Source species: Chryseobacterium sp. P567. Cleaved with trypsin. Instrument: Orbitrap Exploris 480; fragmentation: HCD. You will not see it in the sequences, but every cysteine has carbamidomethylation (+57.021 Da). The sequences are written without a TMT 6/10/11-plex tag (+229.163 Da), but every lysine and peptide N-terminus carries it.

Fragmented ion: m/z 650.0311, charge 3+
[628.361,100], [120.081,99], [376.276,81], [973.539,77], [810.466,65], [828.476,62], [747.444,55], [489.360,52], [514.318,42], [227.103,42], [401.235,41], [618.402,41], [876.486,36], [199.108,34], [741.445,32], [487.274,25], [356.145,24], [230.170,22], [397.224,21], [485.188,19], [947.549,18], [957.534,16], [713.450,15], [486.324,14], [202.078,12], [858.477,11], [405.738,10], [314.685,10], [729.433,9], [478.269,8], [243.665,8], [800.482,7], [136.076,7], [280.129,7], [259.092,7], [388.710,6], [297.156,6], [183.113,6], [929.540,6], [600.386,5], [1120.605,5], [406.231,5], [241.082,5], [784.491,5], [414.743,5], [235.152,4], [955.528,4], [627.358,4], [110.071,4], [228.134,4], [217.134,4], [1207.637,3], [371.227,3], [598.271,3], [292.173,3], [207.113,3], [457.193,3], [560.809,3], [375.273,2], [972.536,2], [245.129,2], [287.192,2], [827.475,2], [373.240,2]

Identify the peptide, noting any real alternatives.
GNINISFPEEEIK [99%]

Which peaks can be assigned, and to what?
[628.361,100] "b4", [120.081,99] "imm F", [376.276,81] "y1", [973.539,77] "y6", [810.466,65] "b6-H2O", [828.476,62] "b6", [747.444,55] "y4", [489.360,52] "y2", [514.318,42] "b3", [227.103,42] "PE internal", [401.235,41] "b2", [618.402,41] "y3", [876.486,36] "y5", [199.108,34] "PE-CO internal", [741.445,32] "b5", [487.274,25] "y6^2", [356.145,24] "PEE internal", [230.170,22] "intact tag", [397.224,21] "?", [485.188,19] "PEEE internal", [947.549,18] "?", [957.534,16] "b7-H2O", [713.450,15] "a5", [486.324,14] "a3", [202.078,12] "?", [858.477,11] "y5-H2O", [405.738,10] "?", [314.685,10] "?", [729.433,9] "y4-H2O", [478.269,8] "y6-H2O^2", [243.665,8] "?", [800.482,7] "a6", [136.076,7] "?", [280.129,7] "?", [259.092,7] "EE internal", [388.710,6] "?", [297.156,6] "?", [183.113,6] "?", [929.540,6] "?", [600.386,5] "y3-H2O", [1120.605,5] "y7", [406.231,5] "?", [241.082,5] "EE-H2O internal", [784.491,5] "?", [414.743,5] "?", [235.152,4] "?", [955.528,4] "y6-H2O", [627.358,4] "?", [110.071,4] "?", [228.134,4] "NI internal", [217.134,4] "FP-CO internal", [1207.637,3] "y8", [371.227,3] "?", [598.271,3] "PEEEI internal", [292.173,3] "?", [207.113,3] "?", [457.193,3] "?", [560.809,3] "y7^2", [375.273,2] "?", [972.536,2] "?", [245.129,2] "FP internal", [287.192,2] "b1", [827.475,2] "?", [373.240,2] "a2"

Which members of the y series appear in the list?
y1, y2, y3, y4, y5, y6, y7 and y8.

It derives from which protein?
Cytochrome c oxidase accessory protein CcoG (ccoG, A0A411DLJ7, Chryseobacterium indologenes), residues 435 to 447.

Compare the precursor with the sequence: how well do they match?
m/z (calc) = 650.0312; error = -0.2 ppm.